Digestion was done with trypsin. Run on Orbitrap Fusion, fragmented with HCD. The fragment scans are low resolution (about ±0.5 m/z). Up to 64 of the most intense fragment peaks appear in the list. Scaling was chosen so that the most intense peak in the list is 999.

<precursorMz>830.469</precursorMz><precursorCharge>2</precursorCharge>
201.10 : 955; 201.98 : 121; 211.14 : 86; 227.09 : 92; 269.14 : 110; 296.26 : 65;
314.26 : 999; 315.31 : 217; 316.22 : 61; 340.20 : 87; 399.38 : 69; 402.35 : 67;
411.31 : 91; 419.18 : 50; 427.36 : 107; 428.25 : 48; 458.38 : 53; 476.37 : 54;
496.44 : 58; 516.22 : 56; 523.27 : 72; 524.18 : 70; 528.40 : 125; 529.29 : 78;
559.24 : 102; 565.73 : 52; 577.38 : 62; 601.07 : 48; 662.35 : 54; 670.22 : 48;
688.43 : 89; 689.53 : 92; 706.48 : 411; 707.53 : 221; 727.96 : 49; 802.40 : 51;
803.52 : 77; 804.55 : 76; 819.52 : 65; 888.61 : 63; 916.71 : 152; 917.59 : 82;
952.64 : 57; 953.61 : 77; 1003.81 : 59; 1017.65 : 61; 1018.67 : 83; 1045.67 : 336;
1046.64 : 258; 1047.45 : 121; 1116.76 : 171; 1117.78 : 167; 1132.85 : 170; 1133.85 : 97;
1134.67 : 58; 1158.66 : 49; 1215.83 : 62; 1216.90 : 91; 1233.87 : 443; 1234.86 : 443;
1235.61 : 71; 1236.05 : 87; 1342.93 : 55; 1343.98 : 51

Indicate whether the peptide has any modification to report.
None to report.

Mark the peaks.
y5 at 528.40, y9 at 952.64, y12 +PIA at 1233.87, b2 +TV at 201.10, b3 +L at 314.26, b4 +I at 427.36, b10 at 1003.81, b11 +E at 1132.85, b13 +PL at 1342.93, y12-H2O at 1215.83, b3-H2O at 296.26, a4 at 399.38, a5 at 496.44, b11 isotope at 1133.85, b13 isotope at 1343.98

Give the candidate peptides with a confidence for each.
TVLIPIAHGTEPLEAV
Est. probability: 99%

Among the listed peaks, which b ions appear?
b2, b3, b4, b10, b11 and b13.

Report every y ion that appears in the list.
y5, y9 and y12.

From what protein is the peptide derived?
Protein DJ-1 homolog A (DJ1A, Q9FPF0), residues 7 to 22.

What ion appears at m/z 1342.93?
What appears at m/z 1342.93 is b13, namely the first 13 residues (TVLIPIAHGTEPL), charge 1+.